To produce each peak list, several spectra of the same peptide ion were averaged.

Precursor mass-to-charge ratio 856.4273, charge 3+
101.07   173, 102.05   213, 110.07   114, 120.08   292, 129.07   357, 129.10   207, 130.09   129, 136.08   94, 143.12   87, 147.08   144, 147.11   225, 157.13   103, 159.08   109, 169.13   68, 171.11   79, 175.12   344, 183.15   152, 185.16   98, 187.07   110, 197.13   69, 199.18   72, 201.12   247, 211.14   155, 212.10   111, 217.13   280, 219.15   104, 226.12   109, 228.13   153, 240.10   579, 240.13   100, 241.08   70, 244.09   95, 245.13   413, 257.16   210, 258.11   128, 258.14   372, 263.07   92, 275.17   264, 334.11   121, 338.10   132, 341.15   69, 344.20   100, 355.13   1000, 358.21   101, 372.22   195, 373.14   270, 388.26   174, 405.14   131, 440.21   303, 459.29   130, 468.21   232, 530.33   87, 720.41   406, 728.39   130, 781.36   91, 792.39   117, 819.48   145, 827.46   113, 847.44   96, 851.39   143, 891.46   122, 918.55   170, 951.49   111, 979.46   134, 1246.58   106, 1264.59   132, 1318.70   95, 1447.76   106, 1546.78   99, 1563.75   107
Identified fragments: y1 +K (147.11); y2 +Q (275.17); y3 +I (388.26); y4 +A (459.29); y5 +A (530.33); y7 +DM(+15.99) (792.39); y8 +V (891.46); b2 +EQ (258.11); b3 +D (373.14); b11 (1264.59); y1-H2O (129.10); y1-NH3 (130.09); y2-H2O (257.16); y2-NH3 (258.14); y7-CH4SO (728.39); y8-CH4SO (827.46); y14-CH4SO (1447.76); b2-H2O (240.10); b2-NH3 (241.08); b3-H2O (355.13); b4-H2O (468.21); b11-H2O (1246.58); a1 (102.05); GL-CO internal (143.12); AD-CO internal (159.08); GL internal (171.11); AD internal (187.07); PF-CO internal (217.13); QP internal (226.12); VQ internal (228.13); QD internal (244.09); PF internal (245.13); DM(+15.99) internal (263.07); DM(+15.99)A internal (334.11); PFV internal (344.20); DM(+15.99)AA internal (405.14); Q immonium (101.07); F immonium (120.08)
Sequence: EQDLVQPFVEGLADIVDM(+15.99)AAIQK, carrying a sodium ion in place of a proton (+21.982 Da) at an undetermined site, almost certain, 99%
Protein match: Phosphoglucomutase (pgm, P36938)
Location: 204-226
Taxon: Escherichia coli

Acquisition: The material is from Escherichia coli. Peptides were fragmented with HCD.